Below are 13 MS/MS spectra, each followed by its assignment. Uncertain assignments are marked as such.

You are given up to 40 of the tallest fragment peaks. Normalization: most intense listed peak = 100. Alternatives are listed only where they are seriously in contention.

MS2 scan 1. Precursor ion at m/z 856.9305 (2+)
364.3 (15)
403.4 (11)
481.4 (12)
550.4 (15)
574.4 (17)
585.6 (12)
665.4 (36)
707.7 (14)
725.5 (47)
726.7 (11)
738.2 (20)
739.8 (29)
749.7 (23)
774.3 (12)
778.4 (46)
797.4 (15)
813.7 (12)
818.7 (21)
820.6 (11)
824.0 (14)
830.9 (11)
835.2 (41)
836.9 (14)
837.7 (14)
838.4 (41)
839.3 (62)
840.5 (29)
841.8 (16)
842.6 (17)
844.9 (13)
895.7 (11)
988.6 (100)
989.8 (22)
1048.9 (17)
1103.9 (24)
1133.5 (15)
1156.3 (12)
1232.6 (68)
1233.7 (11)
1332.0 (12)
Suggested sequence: FSFVEDPLIDFEVR (prob. 99%)
Peak annotations: [(364.3, "b3-H2O"), (403.4, "y3"), (481.4, "b4"), (550.4, "y4"), (665.4, "y5"), (725.5, "b6"), (778.4, "y6"), (988.6, "y8"), (1048.9, "b9"), (1103.9, "y9"), (1232.6, "y10"), (1233.7, "y10 isotope")]

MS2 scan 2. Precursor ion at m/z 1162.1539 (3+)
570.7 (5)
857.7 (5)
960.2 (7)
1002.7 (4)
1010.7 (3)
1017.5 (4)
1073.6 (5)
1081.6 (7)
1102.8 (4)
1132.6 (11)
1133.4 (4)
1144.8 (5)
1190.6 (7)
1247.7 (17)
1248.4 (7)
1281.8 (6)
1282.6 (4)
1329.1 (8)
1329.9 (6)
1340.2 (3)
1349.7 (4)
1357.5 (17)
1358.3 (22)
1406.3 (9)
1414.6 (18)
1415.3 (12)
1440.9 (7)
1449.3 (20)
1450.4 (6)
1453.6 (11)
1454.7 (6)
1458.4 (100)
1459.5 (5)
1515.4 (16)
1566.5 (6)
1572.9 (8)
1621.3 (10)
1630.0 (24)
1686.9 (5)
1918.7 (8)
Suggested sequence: LLDDISNGYDDTEDGGHTLGDC[Propionamide]SYSYETTEK (prob. 70%); alternatively none of these (prob. 30%)
Peak annotations: [(1017.5, "y18 2+"), (1132.6, "y20 2+"), (1247.7, "y22 2+"), (1329.1, "y23 2+"), (1357.5, "y24 2+"), (1358.3, "b25 2+"), (1414.6, "y25 2+"), (1449.3, "y26-H2O 2+ or y26-NH3 2+"), (1453.6, "y12"), (1454.7, "y12 isotope"), (1458.4, "y26 2+"), (1630.0, "y29 2+")]

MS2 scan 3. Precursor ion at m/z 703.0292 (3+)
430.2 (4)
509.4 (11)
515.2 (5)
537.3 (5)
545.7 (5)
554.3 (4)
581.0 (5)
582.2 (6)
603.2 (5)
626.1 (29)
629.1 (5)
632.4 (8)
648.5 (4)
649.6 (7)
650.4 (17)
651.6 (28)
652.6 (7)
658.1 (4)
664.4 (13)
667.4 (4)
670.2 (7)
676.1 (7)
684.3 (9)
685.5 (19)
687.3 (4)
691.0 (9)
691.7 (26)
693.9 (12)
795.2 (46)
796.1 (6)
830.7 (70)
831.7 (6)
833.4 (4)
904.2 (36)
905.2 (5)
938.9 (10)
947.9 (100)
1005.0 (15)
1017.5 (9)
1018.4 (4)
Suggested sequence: VNSFAC[Propionamide]LRQPSQGPTFGVK (prob. 70%); alternatively none of these (prob. 30%)
Peak annotations: [(430.2, "b4-H2O"), (509.4, "y10 2+"), (545.7, "b9 2+"), (648.5, "y6"), (651.6, "y12 2+"), (687.3, "y7-H2O"), (795.2, "y14 2+"), (830.7, "y15 2+"), (833.4, "y8"), (904.2, "y16 2+"), (947.9, "y17 2+"), (1005.0, "y18 2+"), (1017.5, "y10"), (1018.4, "y10 isotope")]

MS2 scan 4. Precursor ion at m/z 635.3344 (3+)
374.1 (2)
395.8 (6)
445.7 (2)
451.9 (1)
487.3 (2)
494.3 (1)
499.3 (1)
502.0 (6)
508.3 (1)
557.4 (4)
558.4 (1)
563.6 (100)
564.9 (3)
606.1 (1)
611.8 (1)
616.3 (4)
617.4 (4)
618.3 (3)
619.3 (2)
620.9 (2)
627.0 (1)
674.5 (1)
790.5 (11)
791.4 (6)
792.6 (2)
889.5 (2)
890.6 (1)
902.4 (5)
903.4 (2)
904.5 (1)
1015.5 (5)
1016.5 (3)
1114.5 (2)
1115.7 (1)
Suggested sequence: TDTRAEIDLVC[Propionamide]ELAKR (prob. 40%); alternatively none of these (prob. 60%)
Peak annotations: [(395.8, "y6 2+"), (487.3, "y4"), (502.0, "y8 2+"), (563.6, "y14 3+"), (616.3, "y5"), (790.5, "y6"), (791.4, "y6 isotope"), (889.5, "y7"), (890.6, "y7 isotope"), (902.4, "b8"), (903.4, "b8 isotope"), (1015.5, "b9"), (1016.5, "b9 isotope"), (1114.5, "b10"), (1115.7, "b10 isotope")]

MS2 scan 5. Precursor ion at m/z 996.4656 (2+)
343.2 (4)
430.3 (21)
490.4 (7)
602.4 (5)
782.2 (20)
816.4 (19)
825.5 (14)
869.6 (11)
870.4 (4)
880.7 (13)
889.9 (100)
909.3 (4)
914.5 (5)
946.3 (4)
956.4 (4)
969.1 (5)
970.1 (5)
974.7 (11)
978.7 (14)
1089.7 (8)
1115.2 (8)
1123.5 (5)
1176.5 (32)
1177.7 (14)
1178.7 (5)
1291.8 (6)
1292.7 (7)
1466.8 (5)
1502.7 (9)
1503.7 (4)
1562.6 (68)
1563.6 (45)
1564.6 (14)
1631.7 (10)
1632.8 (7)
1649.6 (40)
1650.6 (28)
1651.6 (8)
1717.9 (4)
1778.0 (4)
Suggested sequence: TIKSPC[Propionamide]DSGYSYETIEK (prob. 70%); alternatively none of these (prob. 30%)
Peak annotations: [(343.2, "b3"), (430.3, "b4"), (490.4, "y4"), (602.4, "y5-NH3"), (782.2, "y13 2+ or y6"), (816.4, "b7"), (825.5, "y14 2+"), (869.6, "y7"), (870.4, "y7 isotope"), (880.7, "y15-H2O 2+"), (946.3, "y16 2+"), (1089.7, "y9"), (1123.5, "b10"), (1176.5, "y10"), (1177.7, "y10 isotope"), (1291.8, "y11"), (1502.7, "b13"), (1503.7, "b13 isotope"), (1562.6, "y13"), (1563.6, "y13 isotope"), (1631.7, "y14-H2O"), (1649.6, "y14"), (1650.6, "y14 isotope"), (1778.0, "y15")]

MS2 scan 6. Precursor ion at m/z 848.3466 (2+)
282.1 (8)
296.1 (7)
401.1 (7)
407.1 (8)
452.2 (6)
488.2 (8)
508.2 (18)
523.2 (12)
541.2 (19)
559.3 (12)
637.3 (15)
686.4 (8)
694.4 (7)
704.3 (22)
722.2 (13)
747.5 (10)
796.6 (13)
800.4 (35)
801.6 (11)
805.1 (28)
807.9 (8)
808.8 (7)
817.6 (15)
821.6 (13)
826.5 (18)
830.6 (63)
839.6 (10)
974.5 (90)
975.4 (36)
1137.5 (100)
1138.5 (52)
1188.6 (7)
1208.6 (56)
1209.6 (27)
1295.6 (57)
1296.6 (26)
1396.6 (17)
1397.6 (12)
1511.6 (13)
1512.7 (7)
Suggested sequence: SPDTSAYC[Propionamide]YETMEK (prob. 90%)
Peak annotations: [(282.1, "b3-H2O"), (401.1, "b4"), (407.1, "y3"), (488.2, "b5"), (508.2, "y4"), (541.2, "b6-H2O"), (559.3, "b6"), (637.3, "y5"), (694.4, "a7"), (704.3, "b7-H2O"), (722.2, "b7"), (747.5, "y12-H2O 2+"), (800.4, "y6"), (805.1, "y13 2+"), (839.6, "parent-H2O 2+"), (974.5, "y7"), (975.4, "y7 isotope"), (1137.5, "y8"), (1138.5, "y8 isotope"), (1188.6, "b10"), (1208.6, "y9"), (1209.6, "y9 isotope"), (1295.6, "y10"), (1296.6, "y10 isotope"), (1396.6, "y11"), (1397.6, "y11 isotope"), (1511.6, "y12"), (1512.7, "y12 isotope")]

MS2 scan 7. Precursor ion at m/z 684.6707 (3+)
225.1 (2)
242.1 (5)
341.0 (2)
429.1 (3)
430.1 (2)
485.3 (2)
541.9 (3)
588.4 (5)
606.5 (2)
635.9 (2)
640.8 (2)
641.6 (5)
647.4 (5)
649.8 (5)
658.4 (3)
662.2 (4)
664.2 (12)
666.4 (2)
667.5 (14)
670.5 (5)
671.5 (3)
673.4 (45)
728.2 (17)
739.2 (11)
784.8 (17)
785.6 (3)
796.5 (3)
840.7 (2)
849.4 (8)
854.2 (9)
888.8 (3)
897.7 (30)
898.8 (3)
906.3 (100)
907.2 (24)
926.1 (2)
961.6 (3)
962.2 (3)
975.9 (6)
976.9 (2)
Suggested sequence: LQNEIDQELEHN[Deamidated]NSLVR (prob. 85%); alternatively LQNEIDQELEHNN[Deamidated]SLVR (prob. 10%)
Too few site-determining ions to place the modification firmly.
Peak annotations, taking the likeliest candidate: [(242.1, "b2"), (541.9, "y9 2+"), (588.4, "y5"), (666.4, "b11-H2O 2+"), (670.5, "y11 2+"), (728.2, "y12 2+"), (784.8, "y13 2+"), (849.4, "y14 2+"), (897.7, "y15-NH3 2+"), (906.3, "y15 2+")]

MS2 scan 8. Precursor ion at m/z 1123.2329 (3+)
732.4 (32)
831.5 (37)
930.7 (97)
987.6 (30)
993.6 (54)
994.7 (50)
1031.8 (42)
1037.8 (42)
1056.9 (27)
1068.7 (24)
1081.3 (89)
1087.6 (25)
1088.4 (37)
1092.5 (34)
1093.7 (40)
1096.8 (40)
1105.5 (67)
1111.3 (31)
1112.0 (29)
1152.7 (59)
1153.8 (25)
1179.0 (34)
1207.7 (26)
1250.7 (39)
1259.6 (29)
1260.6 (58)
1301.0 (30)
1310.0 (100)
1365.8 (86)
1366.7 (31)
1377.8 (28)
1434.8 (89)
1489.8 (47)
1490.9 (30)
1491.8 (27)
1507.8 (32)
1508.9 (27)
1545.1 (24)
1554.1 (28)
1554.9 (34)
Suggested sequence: EKELHLVEEVSTLPKEEHFVGQMSLSENK isolated at M+1 (prob. 85%); alternatively none of these (prob. 15%)
Peak annotations: [(831.5, "b7-H2O"), (930.7, "y16 2+"), (993.6, "y9"), (1037.8, "y18 2+"), (1081.3, "y19 2+"), (1092.5, "y10"), (1259.6, "y22 2+"), (1365.8, "y24 2+"), (1377.8, "b12-NH3"), (1507.8, "b13"), (1508.9, "b13 isotope"), (1545.1, "b27-H2O 2+"), (1554.1, "b27 2+")]

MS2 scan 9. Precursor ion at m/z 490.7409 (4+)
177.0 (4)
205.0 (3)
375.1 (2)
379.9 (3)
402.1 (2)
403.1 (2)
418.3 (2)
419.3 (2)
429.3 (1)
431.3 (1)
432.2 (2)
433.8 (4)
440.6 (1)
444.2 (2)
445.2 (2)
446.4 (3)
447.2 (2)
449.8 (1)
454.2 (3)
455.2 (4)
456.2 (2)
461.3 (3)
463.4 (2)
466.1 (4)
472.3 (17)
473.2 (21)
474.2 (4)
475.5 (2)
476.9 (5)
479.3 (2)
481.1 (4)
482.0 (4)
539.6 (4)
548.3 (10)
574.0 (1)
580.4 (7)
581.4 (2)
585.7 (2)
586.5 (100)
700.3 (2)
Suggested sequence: GFNDKFC[Propionamide]FGDITIHFK (prob. 35%); alternatively none of these (prob. 65%)
Peak annotations: [(177.0, "a2"), (205.0, "b2"), (379.9, "y6 2+"), (548.3, "y13 3+")]

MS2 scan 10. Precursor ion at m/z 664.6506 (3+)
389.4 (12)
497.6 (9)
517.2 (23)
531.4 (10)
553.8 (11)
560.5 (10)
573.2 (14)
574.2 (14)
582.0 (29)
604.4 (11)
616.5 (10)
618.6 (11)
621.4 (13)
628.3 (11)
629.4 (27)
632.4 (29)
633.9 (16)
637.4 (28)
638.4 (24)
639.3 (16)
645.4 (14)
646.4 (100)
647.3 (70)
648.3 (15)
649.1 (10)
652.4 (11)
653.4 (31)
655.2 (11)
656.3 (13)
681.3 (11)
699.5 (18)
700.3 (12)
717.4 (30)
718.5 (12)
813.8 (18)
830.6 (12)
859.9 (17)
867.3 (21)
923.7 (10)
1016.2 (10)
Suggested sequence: SWDTNLIEC[Propionamide]NLDQELK (prob. 30%); alternatively none of these (prob. 70%)
Peak annotations: [(389.4, "y3"), (517.2, "y4 or y8 2+"), (582.0, "y9 2+"), (604.4, "b5"), (632.4, "y5"), (681.3, "b11 2+"), (717.4, "b6"), (718.5, "b6 isotope"), (830.6, "b7"), (859.9, "y14 2+"), (867.3, "b14 2+"), (923.7, "b15 2+")]

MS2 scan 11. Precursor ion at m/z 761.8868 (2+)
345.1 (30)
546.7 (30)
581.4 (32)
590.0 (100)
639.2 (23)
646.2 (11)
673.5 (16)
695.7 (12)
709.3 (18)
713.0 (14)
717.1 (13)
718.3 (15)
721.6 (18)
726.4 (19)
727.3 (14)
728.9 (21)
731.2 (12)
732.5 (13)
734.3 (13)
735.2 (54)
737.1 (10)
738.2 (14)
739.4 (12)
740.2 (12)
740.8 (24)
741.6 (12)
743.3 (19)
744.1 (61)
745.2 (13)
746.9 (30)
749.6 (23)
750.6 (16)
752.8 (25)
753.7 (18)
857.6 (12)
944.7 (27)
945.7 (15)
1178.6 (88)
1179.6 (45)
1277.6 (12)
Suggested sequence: C[Propionamide]AVPHSSPNLAEVK (prob. 40%); alternatively none of these (prob. 60%)
Peak annotations: [(345.1, "b3"), (590.0, "y11 2+"), (673.5, "y6"), (752.8, "parent-H2O 2+"), (857.6, "y8"), (944.7, "y9"), (945.7, "y9 isotope"), (1178.6, "y11"), (1179.6, "y11 isotope"), (1277.6, "b12 or y12")]

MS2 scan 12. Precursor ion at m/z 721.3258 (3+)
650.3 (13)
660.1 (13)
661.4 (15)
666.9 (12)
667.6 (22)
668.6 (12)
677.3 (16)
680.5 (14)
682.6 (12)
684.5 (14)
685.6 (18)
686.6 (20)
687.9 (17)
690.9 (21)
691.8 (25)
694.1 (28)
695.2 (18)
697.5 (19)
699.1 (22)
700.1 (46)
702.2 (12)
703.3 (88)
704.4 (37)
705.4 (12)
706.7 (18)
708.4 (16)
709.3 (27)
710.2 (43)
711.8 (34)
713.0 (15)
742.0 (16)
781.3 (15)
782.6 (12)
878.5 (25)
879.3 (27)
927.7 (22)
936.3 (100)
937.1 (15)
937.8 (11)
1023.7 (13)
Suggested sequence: YKDC[Propionamide]VETTKNQGEYC[Carbamidomethyl]PR (prob. 40%); alternatively none of these (prob. 60%)
Peak annotations: [(677.3, "y11 2+"), (742.0, "y12 2+"), (781.3, "y6"), (878.5, "y14 2+"), (936.3, "y15 2+")]

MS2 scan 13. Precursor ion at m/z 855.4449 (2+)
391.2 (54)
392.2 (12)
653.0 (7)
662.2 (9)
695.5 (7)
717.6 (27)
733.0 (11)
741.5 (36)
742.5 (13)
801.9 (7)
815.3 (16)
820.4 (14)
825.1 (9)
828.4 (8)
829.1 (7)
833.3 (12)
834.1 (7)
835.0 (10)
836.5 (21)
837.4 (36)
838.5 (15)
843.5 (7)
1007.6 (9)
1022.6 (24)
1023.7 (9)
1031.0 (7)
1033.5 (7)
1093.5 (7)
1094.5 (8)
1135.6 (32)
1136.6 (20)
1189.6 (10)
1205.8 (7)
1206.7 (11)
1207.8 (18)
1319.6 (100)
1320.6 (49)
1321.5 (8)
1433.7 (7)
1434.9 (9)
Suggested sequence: YLNIALWC[Propionamide]RDPFK (prob. 70%); alternatively none of these (prob. 30%)
Peak annotations: [(391.2, "y3 or b3"), (662.2, "y5"), (717.6, "y11 2+"), (836.5, "y6"), (1022.6, "y7"), (1023.7, "y7 isotope"), (1135.6, "y8"), (1136.6, "y8 isotope"), (1189.6, "y9-NH3"), (1206.7, "y9"), (1319.6, "y10"), (1320.6, "y10 isotope"), (1433.7, "y11")]

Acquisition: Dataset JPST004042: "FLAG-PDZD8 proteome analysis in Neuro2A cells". The sample under study is from Mus musculus. FLAG immunoprecipitation from whole cell extracts, SDS-PAGE with silver staining, in-gel digestion implied, shotgun LC-MS/MS on an LTQ Orbitrap. Digest: trypsin. MS instrument: LTQ Orbitrap. Fragment masses are of low resolution, good to about 0.5 m/z.